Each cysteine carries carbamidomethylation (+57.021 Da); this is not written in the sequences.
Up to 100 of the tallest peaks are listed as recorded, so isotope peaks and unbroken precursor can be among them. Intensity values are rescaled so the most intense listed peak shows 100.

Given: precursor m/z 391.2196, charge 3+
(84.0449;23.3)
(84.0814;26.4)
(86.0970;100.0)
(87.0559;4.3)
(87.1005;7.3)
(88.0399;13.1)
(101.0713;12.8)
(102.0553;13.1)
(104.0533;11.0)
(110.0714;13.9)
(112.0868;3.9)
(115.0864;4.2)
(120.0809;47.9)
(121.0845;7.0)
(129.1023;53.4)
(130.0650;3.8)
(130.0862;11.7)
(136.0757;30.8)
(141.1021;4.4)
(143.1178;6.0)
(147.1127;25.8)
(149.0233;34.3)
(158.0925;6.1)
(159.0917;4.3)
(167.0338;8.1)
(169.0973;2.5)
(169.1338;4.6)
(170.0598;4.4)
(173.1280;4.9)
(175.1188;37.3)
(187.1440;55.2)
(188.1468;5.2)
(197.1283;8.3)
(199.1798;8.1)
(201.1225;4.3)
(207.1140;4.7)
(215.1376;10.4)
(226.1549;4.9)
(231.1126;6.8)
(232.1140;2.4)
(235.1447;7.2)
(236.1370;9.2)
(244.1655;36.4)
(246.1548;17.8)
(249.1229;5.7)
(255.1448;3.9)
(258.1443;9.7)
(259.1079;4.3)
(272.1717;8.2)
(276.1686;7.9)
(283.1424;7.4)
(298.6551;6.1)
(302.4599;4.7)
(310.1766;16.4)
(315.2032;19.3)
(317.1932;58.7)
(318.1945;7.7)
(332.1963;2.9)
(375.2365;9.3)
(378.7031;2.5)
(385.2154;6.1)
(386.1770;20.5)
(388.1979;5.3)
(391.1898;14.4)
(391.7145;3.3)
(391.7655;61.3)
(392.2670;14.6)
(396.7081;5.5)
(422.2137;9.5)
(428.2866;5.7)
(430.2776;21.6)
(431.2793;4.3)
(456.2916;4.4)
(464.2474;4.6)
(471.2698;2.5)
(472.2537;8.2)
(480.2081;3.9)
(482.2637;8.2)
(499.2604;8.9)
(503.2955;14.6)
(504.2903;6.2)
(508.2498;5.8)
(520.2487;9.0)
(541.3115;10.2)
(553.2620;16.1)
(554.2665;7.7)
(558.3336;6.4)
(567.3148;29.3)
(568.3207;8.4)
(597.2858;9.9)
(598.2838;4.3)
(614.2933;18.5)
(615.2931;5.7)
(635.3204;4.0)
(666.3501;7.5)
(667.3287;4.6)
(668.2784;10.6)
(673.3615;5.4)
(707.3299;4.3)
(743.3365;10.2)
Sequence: QEKLDQLAAR
Match probability: 99%
PTMs: none
Monoisotopic mass: 1170.6357 Da
Mass error: +1.1 ppm
Explained intensity: 32%
Observed mass: 1170.637 Da
Order taken from the database: Q1-L4
Ion assignments: 86.10 = imm(L/I); 317.19 = y3; 175.12 = y1; 84.08 = imm(K-NH3); 84.04 = imm(E-H2O); 430.28 = y4; 246.15 = y2; 102.06 = imm(E); 88.04 = imm(D); 101.07 = a1; 541.31 = y5-NH3; 597.29 = b5-NH3; 499.26 = b9²⁺; 482.26 = b4-NH3; 318.19 = y3 iso1; 87.10 = imm(L/I) iso1; 558.33 = y5; 385.22 = precursor-H2O³⁺; 298.66 = b5-H2O²⁺; 158.09 = y1-NH3; 673.36 = y6; 598.28 = b5-NH3 iso1; 431.28 = y4 iso1; 112.09 = imm(R-NH3)

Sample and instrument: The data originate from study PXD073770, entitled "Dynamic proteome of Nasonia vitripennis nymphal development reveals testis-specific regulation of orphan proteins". The sample was obtained from Nasonia vitripennis. Protein digestion was performed with trypsin. Analysis was carried out on Q Exactive HF.